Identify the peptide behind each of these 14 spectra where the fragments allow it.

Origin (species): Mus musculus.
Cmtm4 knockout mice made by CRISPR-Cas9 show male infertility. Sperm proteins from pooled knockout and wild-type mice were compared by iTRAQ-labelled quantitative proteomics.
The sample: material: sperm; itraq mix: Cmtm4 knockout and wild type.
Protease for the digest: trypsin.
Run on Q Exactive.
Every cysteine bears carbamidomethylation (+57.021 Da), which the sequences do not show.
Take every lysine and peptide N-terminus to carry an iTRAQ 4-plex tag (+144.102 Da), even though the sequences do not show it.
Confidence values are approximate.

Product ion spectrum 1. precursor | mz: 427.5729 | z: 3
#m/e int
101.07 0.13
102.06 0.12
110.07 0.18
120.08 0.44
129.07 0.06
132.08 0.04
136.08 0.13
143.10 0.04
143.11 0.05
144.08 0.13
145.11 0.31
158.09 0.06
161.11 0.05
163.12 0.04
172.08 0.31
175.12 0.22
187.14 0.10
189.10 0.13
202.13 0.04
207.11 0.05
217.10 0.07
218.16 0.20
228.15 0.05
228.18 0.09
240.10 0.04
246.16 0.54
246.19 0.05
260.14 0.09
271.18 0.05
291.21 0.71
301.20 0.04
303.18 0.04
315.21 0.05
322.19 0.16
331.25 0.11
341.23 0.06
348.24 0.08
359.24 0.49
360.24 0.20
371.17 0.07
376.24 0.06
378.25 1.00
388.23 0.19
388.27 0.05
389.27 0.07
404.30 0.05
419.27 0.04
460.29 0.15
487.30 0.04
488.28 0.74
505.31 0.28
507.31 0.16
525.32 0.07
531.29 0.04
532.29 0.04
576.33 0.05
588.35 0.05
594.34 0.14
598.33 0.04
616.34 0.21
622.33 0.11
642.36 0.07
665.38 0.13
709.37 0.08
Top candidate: unidentified

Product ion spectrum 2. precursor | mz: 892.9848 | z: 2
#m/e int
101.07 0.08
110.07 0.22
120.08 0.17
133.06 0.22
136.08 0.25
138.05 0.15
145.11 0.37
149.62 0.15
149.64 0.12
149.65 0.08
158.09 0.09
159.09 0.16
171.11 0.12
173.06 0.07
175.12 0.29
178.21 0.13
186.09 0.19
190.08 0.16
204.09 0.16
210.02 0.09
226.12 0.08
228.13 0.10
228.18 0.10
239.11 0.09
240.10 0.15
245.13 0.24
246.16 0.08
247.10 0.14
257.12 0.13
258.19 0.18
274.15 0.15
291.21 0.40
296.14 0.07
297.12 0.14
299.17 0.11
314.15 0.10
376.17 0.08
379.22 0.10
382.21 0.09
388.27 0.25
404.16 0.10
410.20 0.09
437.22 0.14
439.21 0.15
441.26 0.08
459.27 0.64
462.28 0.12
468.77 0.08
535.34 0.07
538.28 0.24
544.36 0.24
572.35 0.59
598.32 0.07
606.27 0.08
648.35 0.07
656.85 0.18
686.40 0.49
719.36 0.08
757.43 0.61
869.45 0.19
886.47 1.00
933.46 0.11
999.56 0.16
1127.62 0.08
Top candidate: ISNINAEIQQGLLGGN (very strong, 99%)
Peaks accounted for: 886.47: b7, 459.27: b3, 757.43: b6, 572.35: b4, 686.40: b5, 145.11: intact tag, 544.36: a4, 133.06: y1, 869.45: b7-NH3, 258.19: b1, 999.56: b8, 190.08: y2, 247.10: y3, 299.17: int(INA), 228.13: int(LGG), 314.15: int(QQG), 1127.62: b9, 101.07: imm Q, 441.26: b3-H2O, 173.06: y2-NH3

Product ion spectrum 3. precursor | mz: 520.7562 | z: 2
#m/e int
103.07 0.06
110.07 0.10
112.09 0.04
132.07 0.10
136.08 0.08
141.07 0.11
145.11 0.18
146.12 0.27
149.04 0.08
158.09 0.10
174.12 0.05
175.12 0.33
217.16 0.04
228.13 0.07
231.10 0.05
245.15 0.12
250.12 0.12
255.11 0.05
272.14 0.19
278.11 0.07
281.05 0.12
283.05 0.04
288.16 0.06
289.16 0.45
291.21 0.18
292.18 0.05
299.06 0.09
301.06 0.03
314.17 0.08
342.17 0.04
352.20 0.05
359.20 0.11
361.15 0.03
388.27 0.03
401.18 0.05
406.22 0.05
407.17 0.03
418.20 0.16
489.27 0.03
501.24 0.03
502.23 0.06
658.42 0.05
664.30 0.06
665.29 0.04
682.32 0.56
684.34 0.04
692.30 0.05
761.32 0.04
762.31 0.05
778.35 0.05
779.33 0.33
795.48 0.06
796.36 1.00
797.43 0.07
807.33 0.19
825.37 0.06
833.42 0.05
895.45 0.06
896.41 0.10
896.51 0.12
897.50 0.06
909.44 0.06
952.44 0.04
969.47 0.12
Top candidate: SGSGNFGGGR as its M+1 isotope (very weak, 35%)
Peaks accounted for: 289.16: b2, 175.12: y1, 272.14: y3-NH3, 145.11: intact tag, 158.09: y1-NH3, 664.30: y7, 112.09: imm R-NH3

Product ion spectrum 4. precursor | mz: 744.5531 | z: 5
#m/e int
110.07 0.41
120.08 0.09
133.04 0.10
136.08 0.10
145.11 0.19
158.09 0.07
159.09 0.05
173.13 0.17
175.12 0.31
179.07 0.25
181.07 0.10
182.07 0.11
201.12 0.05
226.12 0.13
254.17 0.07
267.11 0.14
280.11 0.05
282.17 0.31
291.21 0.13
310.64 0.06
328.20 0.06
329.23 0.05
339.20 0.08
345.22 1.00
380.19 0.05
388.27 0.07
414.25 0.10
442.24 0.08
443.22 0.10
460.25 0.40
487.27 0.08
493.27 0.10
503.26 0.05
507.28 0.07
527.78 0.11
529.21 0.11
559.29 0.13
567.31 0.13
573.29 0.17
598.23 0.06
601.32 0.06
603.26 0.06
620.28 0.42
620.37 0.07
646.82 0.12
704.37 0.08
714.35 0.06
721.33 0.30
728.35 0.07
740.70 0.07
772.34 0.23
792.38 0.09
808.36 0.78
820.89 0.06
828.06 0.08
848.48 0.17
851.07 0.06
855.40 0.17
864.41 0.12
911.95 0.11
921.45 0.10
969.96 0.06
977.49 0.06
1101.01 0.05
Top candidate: HPQILDHCFYQGSIIHEFDSAASISTCN(+0.98)GLR (very strong, 99%)
Peaks accounted for: 345.22: y3, 808.36: y7, 620.28: y5, 110.07: imm H, 460.25: y4, 282.17: b1, 175.12: y1, 721.33: y6, 145.11: intact tag, 573.29: b8++, 173.13: int(SI-CO), 855.40: b13-H2O++, 848.48: b6, 267.11: int(HE), 226.12: int(PQ), 567.31: int(PQILD), 646.82: b9++, 864.41: b13++, 911.95: b14-H2O++, 529.21: int(HEFD), 136.08: imm Y, 443.22: y4-NH3, 921.45: y8, 493.27: b7++, 133.04: imm C(cam), 120.08: imm F, 792.38: b11++, 828.06: b19+++, 339.20: int(PQI), 704.37: int(PQILDH), 442.24: y4-H2O, 254.17: a1, 728.35: b10++, 620.37: b4, 740.70: b17+++, 158.09: y1-NH3, 507.28: b3, 603.26: y5-NH3, 977.49: b15++, 820.89: b12++, 310.64: y5++, 328.20: y3-NH3, 201.12: int(SI), 380.19: int(IHE)

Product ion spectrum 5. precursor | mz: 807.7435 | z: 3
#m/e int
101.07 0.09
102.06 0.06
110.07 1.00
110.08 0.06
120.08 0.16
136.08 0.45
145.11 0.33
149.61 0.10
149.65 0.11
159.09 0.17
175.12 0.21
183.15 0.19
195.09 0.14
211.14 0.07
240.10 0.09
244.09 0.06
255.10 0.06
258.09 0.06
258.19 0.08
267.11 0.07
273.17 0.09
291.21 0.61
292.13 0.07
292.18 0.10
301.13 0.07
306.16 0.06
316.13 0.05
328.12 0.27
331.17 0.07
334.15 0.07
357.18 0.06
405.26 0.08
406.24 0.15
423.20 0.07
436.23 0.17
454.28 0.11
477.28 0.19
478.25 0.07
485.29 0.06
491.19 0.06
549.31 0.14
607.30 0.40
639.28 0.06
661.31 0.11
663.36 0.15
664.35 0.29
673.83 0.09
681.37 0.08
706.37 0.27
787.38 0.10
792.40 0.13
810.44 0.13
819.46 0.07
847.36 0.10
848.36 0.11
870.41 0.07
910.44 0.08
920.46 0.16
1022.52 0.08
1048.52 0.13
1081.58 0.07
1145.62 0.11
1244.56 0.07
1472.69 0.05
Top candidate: QYLDQQQYQSALFWADK as its M+1 isotope (very strong, 99%)
Peaks accounted for: 291.21: y1, 136.08: imm Y, 145.11: intact tag, 664.35: b4, 477.28: y3, 436.23: b2, 159.09: imm W, 120.08: imm F, 920.46: b6, 663.36: y4, 406.24: y2, 549.31: b3, 810.44: y5, 1048.52: b7, 792.40: b5, 101.07: imm Q, 273.17: b1, 1081.58: y8, 357.18: int(LDQ)

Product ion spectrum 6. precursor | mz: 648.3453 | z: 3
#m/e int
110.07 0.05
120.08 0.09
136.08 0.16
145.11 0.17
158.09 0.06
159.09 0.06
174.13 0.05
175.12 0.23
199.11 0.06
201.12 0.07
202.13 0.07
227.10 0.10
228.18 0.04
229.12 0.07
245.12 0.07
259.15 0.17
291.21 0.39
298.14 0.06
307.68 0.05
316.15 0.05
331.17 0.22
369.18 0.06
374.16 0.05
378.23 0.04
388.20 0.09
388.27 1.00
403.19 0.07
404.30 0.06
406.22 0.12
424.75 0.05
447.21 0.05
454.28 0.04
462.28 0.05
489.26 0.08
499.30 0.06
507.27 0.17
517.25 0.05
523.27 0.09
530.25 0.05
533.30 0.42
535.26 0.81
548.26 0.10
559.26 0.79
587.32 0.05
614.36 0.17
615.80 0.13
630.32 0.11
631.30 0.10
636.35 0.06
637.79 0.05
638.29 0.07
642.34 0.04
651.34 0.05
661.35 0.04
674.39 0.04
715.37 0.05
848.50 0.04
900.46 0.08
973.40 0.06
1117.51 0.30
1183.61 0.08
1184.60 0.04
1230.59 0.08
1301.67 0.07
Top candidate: GMNTLVGYDLVPEPK plus a sodium ion in place of a proton (+21.982 Da), site not determined (strong, 90%)
Peaks accounted for: 388.27: y2, 291.21: y1, 1117.51: b9, 614.36: y4, 145.11: intact tag, 136.08: imm Y, 548.26: b4, 1230.59: b10, 1183.61: y9, 202.13: b1, 499.30: y3-H2O, 530.25: b4-H2O, 307.68: y4++, 174.13: a1, 447.21: b3, 642.34: precursor-H2O+++, 661.35: b5

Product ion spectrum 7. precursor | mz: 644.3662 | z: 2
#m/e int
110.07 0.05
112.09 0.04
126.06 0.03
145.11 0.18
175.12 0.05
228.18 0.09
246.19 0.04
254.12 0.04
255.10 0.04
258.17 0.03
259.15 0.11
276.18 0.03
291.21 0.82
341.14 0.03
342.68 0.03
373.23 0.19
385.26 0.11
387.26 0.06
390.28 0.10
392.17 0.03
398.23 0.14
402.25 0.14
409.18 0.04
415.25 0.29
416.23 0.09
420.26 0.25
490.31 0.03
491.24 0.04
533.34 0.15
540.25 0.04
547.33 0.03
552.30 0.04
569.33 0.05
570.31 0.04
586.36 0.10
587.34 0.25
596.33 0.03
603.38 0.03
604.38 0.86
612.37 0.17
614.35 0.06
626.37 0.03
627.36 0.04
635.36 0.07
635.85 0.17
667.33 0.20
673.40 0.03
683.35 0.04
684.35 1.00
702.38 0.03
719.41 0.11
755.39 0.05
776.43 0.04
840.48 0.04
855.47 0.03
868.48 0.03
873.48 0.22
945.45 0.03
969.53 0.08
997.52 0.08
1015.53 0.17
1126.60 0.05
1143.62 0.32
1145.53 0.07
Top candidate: NRPGN(+0.98)ALEK (very strong, 99%)
Peaks accounted for: 684.35: b5, 604.38: y4, 291.21: y1, 415.25: b2, 420.26: y2, 873.48: y7, 667.33: b5-NH3, 145.11: intact tag, 635.85: precursor-NH3++, 533.34: y3, 402.25: y2-H2O, 398.23: b2-NH3, 719.41: y5, 259.15: b1, 997.52: b8, 969.53: a8, 635.36: precursor-H2O++, 387.26: a2, 569.33: b4, 755.39: b6, 776.43: y6, 552.30: b4-NH3, 840.48: a7, 112.09: imm R-NH3, 341.14: int(PGN(+0.98)A), 855.47: y7-H2O, 868.48: b7, 342.68: b5++, 702.38: y5-NH3

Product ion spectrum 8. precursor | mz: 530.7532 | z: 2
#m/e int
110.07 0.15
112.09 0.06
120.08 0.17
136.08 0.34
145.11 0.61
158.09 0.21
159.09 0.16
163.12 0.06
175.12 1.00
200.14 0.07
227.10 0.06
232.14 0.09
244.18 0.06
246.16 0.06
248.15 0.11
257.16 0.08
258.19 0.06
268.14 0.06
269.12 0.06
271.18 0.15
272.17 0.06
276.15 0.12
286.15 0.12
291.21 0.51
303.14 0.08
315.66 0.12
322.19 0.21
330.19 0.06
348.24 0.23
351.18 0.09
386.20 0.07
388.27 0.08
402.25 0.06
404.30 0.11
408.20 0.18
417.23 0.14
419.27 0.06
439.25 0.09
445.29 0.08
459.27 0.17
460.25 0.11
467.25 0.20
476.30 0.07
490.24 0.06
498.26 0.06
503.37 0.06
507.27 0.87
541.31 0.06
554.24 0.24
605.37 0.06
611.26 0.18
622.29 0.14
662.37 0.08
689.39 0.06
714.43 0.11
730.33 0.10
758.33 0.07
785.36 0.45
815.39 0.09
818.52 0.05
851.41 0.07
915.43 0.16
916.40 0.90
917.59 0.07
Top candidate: MYDGFQR (very strong, 99%)
Peaks accounted for: 175.12: y1, 507.27: y4, 145.11: intact tag, 785.36: y6, 136.08: imm Y, 554.24: b3, 158.09: y1-NH3, 611.26: b4, 120.08: imm F, 622.29: y5, 276.15: b1, 286.15: y2-NH3, 248.15: a1, 730.33: a5, 758.33: b5, 112.09: imm R-NH3, 490.24: y4-NH3

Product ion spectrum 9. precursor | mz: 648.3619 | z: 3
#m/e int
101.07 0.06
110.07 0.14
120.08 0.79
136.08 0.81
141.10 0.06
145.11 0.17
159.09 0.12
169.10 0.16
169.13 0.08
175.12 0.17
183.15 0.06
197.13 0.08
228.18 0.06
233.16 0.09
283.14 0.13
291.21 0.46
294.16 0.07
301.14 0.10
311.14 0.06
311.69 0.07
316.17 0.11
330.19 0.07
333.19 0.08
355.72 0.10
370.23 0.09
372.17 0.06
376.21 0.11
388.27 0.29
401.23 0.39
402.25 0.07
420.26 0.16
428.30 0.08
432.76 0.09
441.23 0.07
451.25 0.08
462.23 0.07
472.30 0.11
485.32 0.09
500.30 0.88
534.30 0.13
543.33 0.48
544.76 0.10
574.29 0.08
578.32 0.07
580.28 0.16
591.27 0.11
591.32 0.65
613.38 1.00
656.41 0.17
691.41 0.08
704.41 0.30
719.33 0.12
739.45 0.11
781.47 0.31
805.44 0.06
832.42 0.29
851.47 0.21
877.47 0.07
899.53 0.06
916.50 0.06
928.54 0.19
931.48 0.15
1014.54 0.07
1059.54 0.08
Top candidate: GQAVIPAFYFLGNEK as its M+1 isotope (very strong, 99%)
Peaks accounted for: 613.38: b5, 500.30: b4, 136.08: imm Y, 120.08: imm F, 591.32: y4, 291.21: y1, 401.23: b3, 781.47: b7, 704.41: y5, 851.47: y6, 928.54: b8, 145.11: intact tag, 420.26: y2, 169.10: int(PA), 534.30: y3, 283.14: int(FY-CO), 472.30: a4, 316.17: int(PAF), 574.29: y4-NH3, 330.19: b2, 1014.54: y7, 311.14: int(FY), 101.07: imm Q, 141.10: int(PA-CO)

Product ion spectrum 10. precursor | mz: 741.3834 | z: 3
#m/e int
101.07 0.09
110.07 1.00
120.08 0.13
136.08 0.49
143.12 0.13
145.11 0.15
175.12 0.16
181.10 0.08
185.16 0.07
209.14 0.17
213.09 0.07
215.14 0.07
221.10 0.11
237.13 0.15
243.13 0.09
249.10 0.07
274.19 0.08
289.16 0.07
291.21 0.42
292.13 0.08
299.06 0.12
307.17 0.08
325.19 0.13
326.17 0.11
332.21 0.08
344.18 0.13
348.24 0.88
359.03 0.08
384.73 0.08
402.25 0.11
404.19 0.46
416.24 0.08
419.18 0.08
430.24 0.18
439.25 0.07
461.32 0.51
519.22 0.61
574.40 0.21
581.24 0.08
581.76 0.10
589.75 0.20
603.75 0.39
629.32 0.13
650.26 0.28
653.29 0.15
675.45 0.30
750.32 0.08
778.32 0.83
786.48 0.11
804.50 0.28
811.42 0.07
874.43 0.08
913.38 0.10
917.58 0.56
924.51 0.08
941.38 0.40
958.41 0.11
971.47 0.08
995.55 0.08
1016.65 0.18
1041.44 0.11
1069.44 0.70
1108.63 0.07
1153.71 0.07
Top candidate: GSN(+0.98)DMQYQHVIETLIGK (very strong, 99%)
Peaks accounted for: 110.07: imm H, 348.24: y2, 778.32: b6, 1069.44: b8, 519.22: b4, 917.58: y7, 461.32: y3, 136.08: imm Y, 404.19: b3, 291.21: y1, 941.38: b7, 603.75: b9++, 675.45: y5, 650.26: b5, 804.50: y6, 574.40: y4, 1016.65: y8, 209.14: int(HV-CO), 237.13: int(HV), 145.11: intact tag, 653.29: b10++, 344.18: int(IET), 786.48: y6-H2O, 326.17: int(IET-H2O), 1041.44: a8, 913.38: a7, 101.07: imm Q, 243.13: int(IE), 274.19: y1-NH3, 750.32: a6, 292.13: int(QY), 215.14: int(TL), 1153.71: y9, 289.16: b2

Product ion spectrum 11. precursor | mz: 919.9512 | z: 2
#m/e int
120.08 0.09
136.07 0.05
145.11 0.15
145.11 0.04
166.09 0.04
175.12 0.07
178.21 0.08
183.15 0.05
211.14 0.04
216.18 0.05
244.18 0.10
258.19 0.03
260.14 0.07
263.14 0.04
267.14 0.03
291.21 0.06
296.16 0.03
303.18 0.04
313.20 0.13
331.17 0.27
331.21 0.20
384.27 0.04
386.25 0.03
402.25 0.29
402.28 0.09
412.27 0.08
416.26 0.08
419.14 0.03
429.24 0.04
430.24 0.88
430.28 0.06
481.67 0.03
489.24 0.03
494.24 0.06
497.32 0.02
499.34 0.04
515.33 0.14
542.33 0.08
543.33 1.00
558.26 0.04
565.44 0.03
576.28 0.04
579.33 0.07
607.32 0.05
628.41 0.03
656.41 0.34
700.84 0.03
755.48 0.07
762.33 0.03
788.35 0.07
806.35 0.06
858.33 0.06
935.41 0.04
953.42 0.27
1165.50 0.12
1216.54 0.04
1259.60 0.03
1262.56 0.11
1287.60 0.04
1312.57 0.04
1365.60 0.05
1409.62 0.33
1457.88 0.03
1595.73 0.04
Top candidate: VSVPFPDSYEIATTF plus a sodium ion in place of a proton (+21.982 Da), site not determined (strong, 90%)
Peaks accounted for: 1409.62: y12, 953.42: y8, 331.21: b2, 145.11: intact tag, 313.20: b2-H2O, 1165.50: y10, 244.18: b1, 120.08: imm F, 402.28: a3, 412.27: b3-H2O, 430.28: b3, 216.18: a1, 136.07: imm Y, 166.09: y1, 935.41: y8-H2O, 1595.73: y14, 1287.60: b10, 1312.57: y11, 1259.60: a10, 267.14: y2

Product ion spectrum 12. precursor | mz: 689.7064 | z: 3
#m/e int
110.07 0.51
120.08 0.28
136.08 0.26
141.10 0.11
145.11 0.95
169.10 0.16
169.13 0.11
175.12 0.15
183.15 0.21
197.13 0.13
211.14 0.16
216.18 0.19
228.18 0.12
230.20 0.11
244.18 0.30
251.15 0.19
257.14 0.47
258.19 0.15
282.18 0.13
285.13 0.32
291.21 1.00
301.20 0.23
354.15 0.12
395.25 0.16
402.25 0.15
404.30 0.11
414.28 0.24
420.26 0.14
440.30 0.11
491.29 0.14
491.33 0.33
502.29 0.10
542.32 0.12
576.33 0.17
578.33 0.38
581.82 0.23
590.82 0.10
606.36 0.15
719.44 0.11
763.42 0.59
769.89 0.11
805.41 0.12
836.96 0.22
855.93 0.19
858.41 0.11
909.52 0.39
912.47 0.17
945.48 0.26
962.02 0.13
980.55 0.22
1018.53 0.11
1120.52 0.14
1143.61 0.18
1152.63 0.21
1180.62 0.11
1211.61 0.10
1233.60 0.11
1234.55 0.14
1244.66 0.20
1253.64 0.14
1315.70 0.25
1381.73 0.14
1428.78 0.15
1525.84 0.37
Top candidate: VITAFNDGLNHLDSLK with a sodium ion in place of a proton (+21.982 Da); the site is not settled (strong, 90%)
Peaks accounted for: 291.21: y1, 145.11: intact tag, 110.07: imm H, 491.33: y3, 244.18: b1, 120.08: imm F, 216.18: a1, 855.93: y14++, 912.47: y15++, 606.36: y4, 542.32: y8++, 805.41: y13++, 769.89: y12++, 440.30: b3-H2O, 404.30: y2, 719.44: y5, 1211.61: b10

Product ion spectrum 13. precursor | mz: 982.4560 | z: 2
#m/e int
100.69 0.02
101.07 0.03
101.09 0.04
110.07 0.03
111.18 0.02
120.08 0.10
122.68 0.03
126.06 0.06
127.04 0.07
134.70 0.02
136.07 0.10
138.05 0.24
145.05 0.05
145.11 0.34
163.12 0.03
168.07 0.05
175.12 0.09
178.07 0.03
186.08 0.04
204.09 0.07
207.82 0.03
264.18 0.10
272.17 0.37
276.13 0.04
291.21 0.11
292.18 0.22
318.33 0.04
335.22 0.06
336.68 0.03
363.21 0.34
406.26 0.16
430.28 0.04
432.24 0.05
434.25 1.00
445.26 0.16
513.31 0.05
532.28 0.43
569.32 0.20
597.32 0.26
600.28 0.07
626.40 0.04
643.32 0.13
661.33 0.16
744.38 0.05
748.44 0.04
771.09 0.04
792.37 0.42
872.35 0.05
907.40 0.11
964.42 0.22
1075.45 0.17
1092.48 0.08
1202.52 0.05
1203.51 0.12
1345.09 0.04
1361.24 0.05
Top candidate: FAAYFQQGDMESN(-17.03)GK (moderate, 75%)
Peaks accounted for: 434.25: b3, 532.28: y4, 792.37: y6, 145.11: intact tag, 363.21: b2, 597.32: b4, 292.18: b1, 964.42: y8, 569.32: a4, 1075.45: y9-NH3, 406.26: a3, 445.26: y3, 661.33: y5, 643.32: y5-H2O, 1203.51: y10-NH3, 907.40: y7, 291.21: y1, 264.18: a1, 120.08: imm F, 136.07: imm Y, 1092.48: y9, 335.22: a2, 744.38: b5, 1202.52: y10-H2O, 276.13: int(FQ), 101.07: imm Q

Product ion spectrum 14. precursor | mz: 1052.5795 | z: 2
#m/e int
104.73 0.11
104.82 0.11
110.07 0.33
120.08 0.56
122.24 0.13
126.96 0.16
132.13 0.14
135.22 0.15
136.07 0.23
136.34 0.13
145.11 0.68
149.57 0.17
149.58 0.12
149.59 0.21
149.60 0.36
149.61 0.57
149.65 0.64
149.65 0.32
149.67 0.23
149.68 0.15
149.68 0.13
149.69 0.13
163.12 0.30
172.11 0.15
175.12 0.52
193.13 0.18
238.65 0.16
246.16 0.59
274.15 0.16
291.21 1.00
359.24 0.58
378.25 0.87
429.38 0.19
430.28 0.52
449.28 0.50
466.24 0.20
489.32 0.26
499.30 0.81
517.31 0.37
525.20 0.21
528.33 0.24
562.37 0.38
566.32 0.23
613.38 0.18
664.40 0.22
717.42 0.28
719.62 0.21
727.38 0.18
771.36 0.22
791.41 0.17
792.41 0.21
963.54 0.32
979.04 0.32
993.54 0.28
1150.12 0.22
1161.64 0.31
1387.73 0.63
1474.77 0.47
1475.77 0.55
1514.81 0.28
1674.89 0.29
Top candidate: TLASLSPETSLFIIASK with a potassium ion in place of a proton (+37.956 Da); the site is not settled (strong, 90%)
Peaks accounted for: 291.21: y1, 378.25: y2, 499.30: b4-H2O, 145.11: intact tag, 1387.73: y11, 246.16: b1, 359.24: b2, 120.08: imm F, 1475.77: y12 isotope, 430.28: b3, 449.28: y3, 1474.77: y12, 562.37: y4, 517.31: b4, 1674.89: y14, 717.42: b6, 489.32: a4